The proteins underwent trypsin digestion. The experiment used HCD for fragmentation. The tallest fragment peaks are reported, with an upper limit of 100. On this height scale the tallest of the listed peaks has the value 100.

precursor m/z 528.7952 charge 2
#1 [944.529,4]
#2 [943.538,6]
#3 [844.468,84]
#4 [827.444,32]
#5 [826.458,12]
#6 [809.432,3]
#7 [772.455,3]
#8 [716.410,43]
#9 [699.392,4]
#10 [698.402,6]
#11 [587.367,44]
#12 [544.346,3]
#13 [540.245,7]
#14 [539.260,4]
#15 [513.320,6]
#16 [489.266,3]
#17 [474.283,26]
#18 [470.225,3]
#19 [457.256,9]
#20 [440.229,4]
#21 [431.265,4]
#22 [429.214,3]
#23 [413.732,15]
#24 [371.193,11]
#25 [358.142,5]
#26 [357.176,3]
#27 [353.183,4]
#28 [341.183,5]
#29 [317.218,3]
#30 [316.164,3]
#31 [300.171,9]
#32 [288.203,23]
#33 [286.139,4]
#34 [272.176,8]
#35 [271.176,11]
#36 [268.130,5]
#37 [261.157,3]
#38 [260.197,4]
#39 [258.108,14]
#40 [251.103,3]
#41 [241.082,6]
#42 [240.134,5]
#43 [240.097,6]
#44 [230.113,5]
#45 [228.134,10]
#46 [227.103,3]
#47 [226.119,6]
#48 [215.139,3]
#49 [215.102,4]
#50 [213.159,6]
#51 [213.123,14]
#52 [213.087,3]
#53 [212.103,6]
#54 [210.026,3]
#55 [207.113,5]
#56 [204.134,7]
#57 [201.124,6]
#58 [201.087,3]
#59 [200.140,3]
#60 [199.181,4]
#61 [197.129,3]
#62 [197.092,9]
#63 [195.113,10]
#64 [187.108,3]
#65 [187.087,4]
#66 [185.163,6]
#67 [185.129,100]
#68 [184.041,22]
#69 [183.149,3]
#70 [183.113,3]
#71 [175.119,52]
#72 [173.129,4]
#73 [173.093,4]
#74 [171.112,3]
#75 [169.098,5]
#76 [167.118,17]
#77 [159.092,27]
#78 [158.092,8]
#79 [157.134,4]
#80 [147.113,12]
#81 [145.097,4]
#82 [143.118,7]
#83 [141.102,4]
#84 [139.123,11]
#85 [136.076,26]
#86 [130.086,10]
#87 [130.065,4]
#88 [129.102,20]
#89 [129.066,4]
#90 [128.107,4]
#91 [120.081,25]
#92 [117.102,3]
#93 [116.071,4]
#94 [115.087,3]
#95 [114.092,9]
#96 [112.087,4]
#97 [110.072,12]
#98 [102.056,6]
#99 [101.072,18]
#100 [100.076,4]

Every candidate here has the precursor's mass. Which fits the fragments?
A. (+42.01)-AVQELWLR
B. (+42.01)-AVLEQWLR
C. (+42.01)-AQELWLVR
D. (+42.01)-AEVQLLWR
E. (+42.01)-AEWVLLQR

Answer: A
b and y ions matched in the spectrum: 10 for A, 6 for B, 2 for C, 5 for D and 2 for E.

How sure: 0.99
Peak assignments: a2 185.129, y6 844.468, y1 175.119, y4 587.367, y5 716.410, y6-NH3 827.444, immonium W 159.092, y3 474.283, y2 288.203, immonium Q 101.072, y6-H2O 2+ 413.732, b2 213.123, int(QE) 258.108, y6-H2O 826.458, int(QEL) 371.193, y2-NH3 271.176, int(VQ) 228.134, b2-H2O 195.113, int(LW) 300.171, y3-NH3 457.256, int(LW-CO) 272.176, y1-NH3 158.092, y7 943.538, immonium E 102.056, y5-H2O 698.402, int(QE-H2O) 240.097, int(QE-CO) 230.113, b3 341.183, immonium R-NH3 112.087, int(QEL-H2O) 353.183, b4 470.225, int(VQE) 357.176, int(VQ-CO) 200.140, int(ELW) 429.214